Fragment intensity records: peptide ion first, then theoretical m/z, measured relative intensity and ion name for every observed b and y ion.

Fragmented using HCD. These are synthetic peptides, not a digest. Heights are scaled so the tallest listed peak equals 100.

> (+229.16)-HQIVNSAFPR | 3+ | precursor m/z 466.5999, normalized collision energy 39
175.119; 13% <y1>
184.118; 8% <b1^2+>
248.147; 89% <b2^2+>
272.172; 21% <y2>
304.690; 17% <b3^2+>
354.224; 3% <b4^2+>
367.229; 96% <b1>
411.245; 2% <b5^2+>
419.240; 15% <y3>
490.277; 17% <y4>
495.288; 100% <b2>
577.309; 23% <y5>
608.372; 22% <b3>
691.352; 51% <y6>
707.440; 3% <b4>
790.421; 16% <y7>
903.505; 2% <y8>

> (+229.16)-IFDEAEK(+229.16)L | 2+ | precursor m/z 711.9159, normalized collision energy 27
343.254; 62% <b1>
489.360; 32% <y2>
490.323; 19% <b2>
605.350; 100% <b3>
618.402; 8% <y3>
646.369; 64% <b7^2+>
689.440; 31% <y4>
734.392; 20% <b4>
805.429; 9% <b5>
818.482; 77% <y5>
933.509; 17% <y6>
934.472; 19% <b6>
1080.578; 46% <y7>

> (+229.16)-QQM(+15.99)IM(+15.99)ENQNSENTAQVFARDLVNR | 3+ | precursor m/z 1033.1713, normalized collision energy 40
120.081; 5% <F immonium>
175.119; 64% <y1>
289.162; 15% <y2>
358.229; 81% <b1>
386.725; 4% <y6^2+>
388.230; 11% <y3>
486.287; 70% <b2>
495.778; 4% <y8^2+>
501.314; 100% <y4>
545.312; 3% <y9^2+>
609.341; 4% <y10^2+>
616.341; 23% <y5>
633.323; 19% <b3>
644.860; 8% <y11^2+>
695.383; 5% <y12^2+>
746.407; 15% <b4>
752.405; 15% <y13^2+>
816.926; 7% <y14^2+>
843.480; 3% <y7>
860.442; 5% <y15^2+>
893.442; 3% <b5>
917.464; 6% <y16^2+>
981.493; 9% <y17^2+>
1038.515; 15% <y18^2+>
1103.036; 10% <y19^2+>

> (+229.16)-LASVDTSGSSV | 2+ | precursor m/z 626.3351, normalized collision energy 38
118.086; 12% <y1>
205.118; 39% <y2>
292.150; 2% <y3>
343.254; 20% <b1>
414.291; 23% <b2>
501.323; 47% <b3>
600.392; 47% <b4>
715.419; 100% <b5>
816.466; 28% <b6>
903.498; 15% <b7>
960.520; 17% <b8>
1047.552; 6% <b9>

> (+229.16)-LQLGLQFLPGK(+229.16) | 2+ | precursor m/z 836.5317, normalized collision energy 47
343.254; 100% <b1>
376.276; 37% <y1>
433.297; 15% <y2>
471.313; 95% <b2>
530.350; 95% <y3>
584.397; 23% <b3>
641.418; 48% <b4>
643.434; 10% <y4>
754.502; 22% <b5>
790.502; 2% <y5>
882.561; 23% <b6>
1029.629; 5% <b7>

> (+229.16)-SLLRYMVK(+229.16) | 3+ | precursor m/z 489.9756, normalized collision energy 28
350.239; 75% <b4^2+>
376.276; 100% <y1>
430.286; 50% <b2>
475.344; 75% <y2>
606.385; 50% <y3>
769.448; 50% <y4>

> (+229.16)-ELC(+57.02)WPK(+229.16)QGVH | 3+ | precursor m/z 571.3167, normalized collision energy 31
156.077; 91% <y1>
255.145; 8% <y2>
312.167; 10% <y3>
359.213; 5% <b1>
440.225; 4% <y4>
447.772; 17% <y6^2+>
472.297; 8% <b2>
540.811; 4% <y7^2+>
620.827; 1% <y8^2+>
632.328; 29% <b3>
636.862; 32% <b6^2+>
677.369; 2% <y9^2+>
700.892; 25% <b7^2+>
729.402; 65% <b8^2+>
778.937; 100% <b9^2+>
797.483; 4% <y5>
818.407; 16% <b4>
894.536; 12% <y6>

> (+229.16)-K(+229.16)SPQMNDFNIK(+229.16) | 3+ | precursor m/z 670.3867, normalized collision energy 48
294.218; 22% <b1^2+>
337.734; 40% <b2^2+>
376.276; 100% <y1>
386.260; 15% <b3^2+>
450.289; 49% <b4^2+>
489.360; 33% <y2>
515.810; 7% <b5^2+>
572.831; 11% <b6^2+>
587.428; 28% <b1>
603.403; 15% <y3>
630.345; 29% <b7^2+>
674.460; 11% <b2>
750.471; 9% <y4>
865.498; 3% <y5>
899.571; 5% <b4>
979.541; 1% <y6>
1110.582; 1% <y7>

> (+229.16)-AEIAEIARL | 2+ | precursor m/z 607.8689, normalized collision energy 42
132.102; 3% <y1>
288.203; 9% <y2>
301.207; 27% <b1>
359.240; 26% <y3>
430.250; 56% <b2>
472.324; 23% <y4>
542.322; 12% <b8^2+>
543.334; 42% <b3>
601.367; 4% <y5>
614.371; 53% <b4>
672.404; 20% <y6>
743.414; 100% <b5>
785.488; 13% <y7>
856.498; 16% <b6>
914.531; 8% <y8>
927.535; 10% <b7>

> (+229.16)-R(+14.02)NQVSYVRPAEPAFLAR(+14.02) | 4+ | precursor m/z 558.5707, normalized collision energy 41
189.135; 78% <y1>
200.647; 6% <b1^2+>
257.669; 13% <b2^2+>
260.172; 16% <y2>
321.698; 17% <b3^2+>
344.711; 14% <y6^2+>
371.232; 7% <b4^2+>
373.256; 22% <y3>
414.244; 4% <y11^3+>
414.748; 32% <b5^2+>
416.245; 18% <b8^3+>
444.751; 2% <y8^2+>
448.596; 2% <b9^3+>
472.275; 10% <b10^3+>
493.277; 3% <y9^2+>
496.280; 70% <b6^2+>
514.330; 4% <b2>
515.290; 37% <b11^3+>
520.324; 39% <y4>
545.814; 27% <b7^2+>
547.641; 21% <b12^3+>
571.327; 46% <y10^2+>
591.361; 35% <y5>
620.342; 17% <b14^3+>
620.862; 11% <y11^2+>
623.865; 5% <b8^2+>
642.388; 4% <b3>
658.037; 6% <b15^3+>
672.391; 4% <b9^2+>
688.414; 100% <y6>
702.393; 17% <y12^2+>
745.909; 66% <y13^2+>
772.431; 23% <b11^2+>
795.444; 13% <y14^2+>
817.457; 11% <y7>
820.957; 2% <b12^2+>
828.489; 6% <b5>
856.476; 34% <b13^2+>
859.473; 8% <y15^2+>
888.494; 8% <y8>
916.494; 32% <y16^2+>
930.010; 16% <b14^2+>
985.547; 37% <y9>
986.552; 22% <b15^2+>
991.552; 7% <b6>
1090.621; 4% <b7>

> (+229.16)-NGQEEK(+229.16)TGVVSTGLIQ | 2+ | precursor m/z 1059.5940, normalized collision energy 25
147.076; 2% <y1>
260.160; 4% <y2>
344.213; 2% <b1>
531.314; 2% <y5>
618.346; 4% <y6>
658.336; 2% <b4>
701.391; 6% <b9^2+>
717.414; 2% <y7>
750.925; 15% <b10^2+>
787.378; 2% <b5>
794.441; 7% <b11^2+>
844.965; 11% <b12^2+>
873.475; 14% <b13^2+>
930.017; 61% <b14^2+>
986.559; 100% <b15^2+>
1144.636; 1% <b6>
1245.684; 2% <b7>
1331.810; 1% <y11>
1401.774; 2% <b9>
1500.842; 5% <b10>

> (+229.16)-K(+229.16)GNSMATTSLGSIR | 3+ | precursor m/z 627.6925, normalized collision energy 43
175.119; 100% <y1>
288.203; 25% <y2>
294.218; 5% <b1^2+>
322.728; 4% <b2^2+>
375.235; 4% <y3>
379.750; 23% <b3^2+>
423.266; 50% <b4^2+>
432.257; 13% <y4>
488.786; 31% <b5^2+>
524.305; 36% <b6^2+>
545.341; 13% <y5>
574.829; 21% <b7^2+>
619.314; 4% <y12^2+>
625.352; 14% <b8^2+>
632.373; 18% <y6>
668.868; 13% <b9^2+>
733.420; 12% <y7>
758.492; 5% <b3>
834.468; 15% <y8>
845.525; 5% <b4>
853.979; 4% <b13^2+>
905.505; 13% <y9>
1036.546; 5% <y10>
1294.642; 8% <y13>

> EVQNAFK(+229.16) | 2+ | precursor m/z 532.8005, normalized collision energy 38
229.118; 5% <b2>
357.177; 4% <b3>
376.276; 100% <y1>
523.344; 93% <y2>
594.381; 37% <y3>
689.325; 4% <b6>
708.424; 42% <y4>
836.483; 7% <y5>

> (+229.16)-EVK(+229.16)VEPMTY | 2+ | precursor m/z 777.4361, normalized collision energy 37
182.081; 9% <y1>
283.129; 14% <y2>
359.213; 39% <b1>
457.807; 34% <b4^2+>
458.281; 25% <b2>
511.222; 6% <y4>
522.329; 100% <b5^2+>
570.855; 58% <b6^2+>
636.375; 27% <b7^2+>
686.899; 6% <b8^2+>
815.539; 35% <b3>
914.608; 16% <b4>
1043.650; 22% <b5>
1096.591; 3% <y7>
1195.659; 3% <y8>